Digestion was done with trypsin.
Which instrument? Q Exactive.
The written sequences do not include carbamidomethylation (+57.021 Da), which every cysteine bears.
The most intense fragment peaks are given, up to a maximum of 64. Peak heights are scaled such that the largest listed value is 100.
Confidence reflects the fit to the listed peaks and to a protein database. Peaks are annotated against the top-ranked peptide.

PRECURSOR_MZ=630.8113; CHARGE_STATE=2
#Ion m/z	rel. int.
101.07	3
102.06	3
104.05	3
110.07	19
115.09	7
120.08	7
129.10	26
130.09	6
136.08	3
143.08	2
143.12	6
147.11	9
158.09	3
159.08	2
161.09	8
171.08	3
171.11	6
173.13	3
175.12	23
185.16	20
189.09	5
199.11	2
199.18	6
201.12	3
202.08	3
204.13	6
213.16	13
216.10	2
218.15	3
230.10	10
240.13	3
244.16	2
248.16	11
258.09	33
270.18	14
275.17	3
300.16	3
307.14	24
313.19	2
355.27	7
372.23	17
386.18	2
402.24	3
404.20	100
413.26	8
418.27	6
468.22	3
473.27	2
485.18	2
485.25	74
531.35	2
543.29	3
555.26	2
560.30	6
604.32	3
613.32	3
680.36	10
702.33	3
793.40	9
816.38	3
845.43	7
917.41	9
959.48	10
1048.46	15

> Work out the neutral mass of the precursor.
Mass (neutral) 1259.608 Da, computed as (m/z − 1.00728) × 2.

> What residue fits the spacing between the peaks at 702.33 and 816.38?
The difference is 114.05, which corresponds to asparagine (N), residue mass 114.04.

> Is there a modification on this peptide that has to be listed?
No, there is none to report.

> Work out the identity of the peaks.
175.12 (y1 +R), 555.26 (y4 +NHE), 702.33 (y5 +F), 816.38 (y6 +N), 1048.46 (y8 +MT), 213.16 (b2 +VI), 158.09 (y1-NH3), 185.16 (a2), 102.06 (E immonium), 104.05 (M immonium), 110.07 (H immonium), 120.08 (F immonium)

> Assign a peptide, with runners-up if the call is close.
VIMTNFNHER
Confidence: 0.99
Next best: none

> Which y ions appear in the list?
y1, y4, y5, y6 and y8.